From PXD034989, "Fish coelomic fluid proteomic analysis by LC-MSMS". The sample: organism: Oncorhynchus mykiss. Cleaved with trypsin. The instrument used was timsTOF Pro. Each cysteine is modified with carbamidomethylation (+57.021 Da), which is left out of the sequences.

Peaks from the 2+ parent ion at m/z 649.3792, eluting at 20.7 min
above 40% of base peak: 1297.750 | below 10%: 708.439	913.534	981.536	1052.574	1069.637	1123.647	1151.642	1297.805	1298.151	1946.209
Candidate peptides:
1. LDRPIIASDAVK [0.90]
Mods: none; Calculated mass: 1296.7402 Da; Bonds covered: 6 of 11; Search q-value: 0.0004; Measured neutral mass: 1296.744 Da
Ion assignments: 708.439 [b6] | 913.534 [y9] | 981.536 [b9] | 1052.574 [b10] | 1069.637 [y10] | 1123.647 [a11] | 1151.642 [b11] | 1297.750 [prec]